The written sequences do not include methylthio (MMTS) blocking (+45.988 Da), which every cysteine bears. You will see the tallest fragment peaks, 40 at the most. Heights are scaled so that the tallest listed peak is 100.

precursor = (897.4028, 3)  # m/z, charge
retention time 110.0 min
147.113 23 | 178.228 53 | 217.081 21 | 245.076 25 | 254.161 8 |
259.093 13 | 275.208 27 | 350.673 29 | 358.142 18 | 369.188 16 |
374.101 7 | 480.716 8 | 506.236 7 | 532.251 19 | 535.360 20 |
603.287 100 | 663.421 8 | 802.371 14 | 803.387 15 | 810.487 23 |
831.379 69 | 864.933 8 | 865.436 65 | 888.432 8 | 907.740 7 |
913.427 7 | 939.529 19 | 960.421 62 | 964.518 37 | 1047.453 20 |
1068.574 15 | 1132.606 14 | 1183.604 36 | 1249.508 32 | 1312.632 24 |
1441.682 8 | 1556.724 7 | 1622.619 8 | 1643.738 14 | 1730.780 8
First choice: RPDYAPMESSDEEDEEFQFIKK
Estimated probability: 0.99
Alternative assignments: nothing close
Mods: none
Formula: C117H172N28O43S
Calculated mass: 2689.1854 Da
Intensity explained: 75%
Cleavages seen: 19 of 21
Observed mass: 2689.187 Da
Annotated peaks:
* 147.113 = y1
* 217.081 = internal ES
* 245.076 = internal DE
* 254.161 = b2
* 259.093 = internal EE
* 275.208 = y2
* 350.673 = b6²⁺
* 358.142 = internal PME
* 369.188 = b3
* 480.716 = b8²⁺
* 532.251 = b4
* 535.360 = y4
* 603.287 = b5
* 663.421 = y5
* 803.387 = a7
* 810.487 = y6
* 831.379 = b7
* 939.529 = y7
* 960.421 = b8
* 1047.453 = b9
* 1068.574 = y8
* 1183.604 = y9
* 1249.508 = b11
* 1312.632 = y10
* 1441.682 = y11
* 1556.724 = y12
* 1622.619 = b14
* 1643.738 = y13
* 1730.780 = y14

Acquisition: Sample from Mus musculus. The sample: strain: TSGFP trophoblast stem cell line; material: trophoblast stem cells; genotype: Tbl1x-3xFlag overexpression; treatment: PD0325901; dose: 3 µM; extract: anti-FLAG co-immunoprecipitation of nuclear extract, on-bead digest; method: Orbitrap Fusion Lumos. Proteolysis was carried out with trypsin. Note that fragmentation was by HCD.